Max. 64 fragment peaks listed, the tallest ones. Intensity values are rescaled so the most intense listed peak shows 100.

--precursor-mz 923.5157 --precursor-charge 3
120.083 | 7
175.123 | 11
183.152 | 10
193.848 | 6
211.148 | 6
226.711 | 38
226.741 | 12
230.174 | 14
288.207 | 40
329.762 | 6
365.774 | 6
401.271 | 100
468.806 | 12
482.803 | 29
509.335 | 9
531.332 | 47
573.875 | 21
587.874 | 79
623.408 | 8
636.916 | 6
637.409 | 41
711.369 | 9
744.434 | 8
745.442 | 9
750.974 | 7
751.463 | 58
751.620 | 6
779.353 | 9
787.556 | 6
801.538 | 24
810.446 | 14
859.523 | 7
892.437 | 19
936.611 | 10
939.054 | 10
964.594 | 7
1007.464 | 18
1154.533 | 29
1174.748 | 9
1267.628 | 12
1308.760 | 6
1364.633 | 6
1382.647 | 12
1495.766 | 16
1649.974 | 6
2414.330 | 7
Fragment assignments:
175.123: y1
288.207: y2
779.353: y6
892.437: y7
1007.464: y8
1154.533: y9
1267.628: y10
1382.647: y11
801.538: b3
401.271: b3^2
964.594: b4
482.803: b4^2
531.332: b5^2
1174.748: b6
587.874: b6^2
637.409: b7^2
751.463: b9^2
939.054: b12^2
1364.633: y11-18
936.611: a4
183.152: int. PL-28
211.148: int. PL
120.083: imm. F
230.174: intact tag
Best candidate: [+229.1629]-K[+229.1629]VDYPLVLDIFDLC[+57.0215]SEDLR
Certainty: very strong, 99%
Elemental formula: C120[13C]8H204N26[15N]2O37S
Matched intensity: 73%
Bond coverage: 13 of 18
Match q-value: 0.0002
Measured neutral mass: 2767.525 Da

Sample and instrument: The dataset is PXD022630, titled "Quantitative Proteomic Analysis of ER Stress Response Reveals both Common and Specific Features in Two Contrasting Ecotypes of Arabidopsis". The biological source of the sample is Arabidopsis thaliana. Sample conditions: material: whole seedlings. Digestion: trypsin. Acquisition details: instrument Q Exactive, fragmentation HCD.